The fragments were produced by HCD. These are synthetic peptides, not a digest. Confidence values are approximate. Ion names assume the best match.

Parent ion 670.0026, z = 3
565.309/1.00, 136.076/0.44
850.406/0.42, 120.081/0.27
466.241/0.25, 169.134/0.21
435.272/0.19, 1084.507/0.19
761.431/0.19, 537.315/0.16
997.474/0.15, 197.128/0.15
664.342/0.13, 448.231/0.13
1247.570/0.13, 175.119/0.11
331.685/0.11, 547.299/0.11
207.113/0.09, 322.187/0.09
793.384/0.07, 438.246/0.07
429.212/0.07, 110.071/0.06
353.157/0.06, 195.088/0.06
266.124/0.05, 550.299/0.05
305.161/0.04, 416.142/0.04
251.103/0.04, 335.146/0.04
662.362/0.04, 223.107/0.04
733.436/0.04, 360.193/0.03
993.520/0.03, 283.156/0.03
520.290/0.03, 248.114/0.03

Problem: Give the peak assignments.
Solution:
110.071: H immonium
120.081: F immonium
136.076: Y immonium
169.134: internal-VP-CO
175.119: y1
195.088: b2
197.128: internal-VP
223.107: internal-YS-CO
248.114: b3-H2O
251.103: internal-YS
266.124: b3
283.156: b6++
305.161: y2-NH3
322.187: y2
331.685: b7++
335.146: b4-H2O
353.157: b4
360.193: internal-PVY
416.142: internal-GEND
435.272: y3
438.246: a5
448.231: b5-H2O
466.241: b5
537.315: a6
547.299: b6-H2O
550.299: y4
565.309: b6
662.362: b7
664.342: y5
733.436: a8
761.431: b8
793.384: y6
850.406: y7
993.520: b10-H2O
997.474: y8
1084.507: y9
1247.570: y10

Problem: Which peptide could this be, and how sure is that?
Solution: HGASLVPVYSFGENDIFR
How sure: 0.99